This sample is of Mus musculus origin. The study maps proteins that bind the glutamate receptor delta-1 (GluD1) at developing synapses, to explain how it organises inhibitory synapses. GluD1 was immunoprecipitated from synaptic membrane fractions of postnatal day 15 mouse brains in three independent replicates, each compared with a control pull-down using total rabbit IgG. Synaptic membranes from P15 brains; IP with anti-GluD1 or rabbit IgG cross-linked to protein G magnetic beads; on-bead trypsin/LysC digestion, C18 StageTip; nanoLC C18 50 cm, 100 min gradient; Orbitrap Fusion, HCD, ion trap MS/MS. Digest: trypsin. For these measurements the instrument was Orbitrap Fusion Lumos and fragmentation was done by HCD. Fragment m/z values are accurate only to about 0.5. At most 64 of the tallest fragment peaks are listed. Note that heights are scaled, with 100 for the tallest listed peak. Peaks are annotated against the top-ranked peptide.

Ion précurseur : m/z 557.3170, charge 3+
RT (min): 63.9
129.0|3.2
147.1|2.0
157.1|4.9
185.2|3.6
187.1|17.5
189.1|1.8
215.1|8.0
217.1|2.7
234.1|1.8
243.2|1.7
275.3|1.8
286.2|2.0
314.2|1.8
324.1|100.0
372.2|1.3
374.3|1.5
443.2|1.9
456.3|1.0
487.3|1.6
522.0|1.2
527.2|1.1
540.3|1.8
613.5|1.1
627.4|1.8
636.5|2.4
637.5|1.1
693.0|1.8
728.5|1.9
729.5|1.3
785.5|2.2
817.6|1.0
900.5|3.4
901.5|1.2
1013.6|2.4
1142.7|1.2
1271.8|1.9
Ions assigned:
785.5,y7
900.5,y8 +D
1013.6,y9 +I
636.5,y11^2 +EE
215.1,b2 +DV
129.0,y1-H2O
187.1,a2
901.5,y8+i
Rank 1: DVAIEEIDGLQLVKK, 99%
Monoisotopic mass: 1668.9298 Da | Explained intensity: 21% | Bond coverage: 5 of 14 | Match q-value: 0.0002 | Protein: Voltage-dependent calcium channel subunit alpha-2/delta-3 (Cacna2d3, Q9Z1L5) | Species: Mus musculus | Precursor neutral mass: 1668.929 Da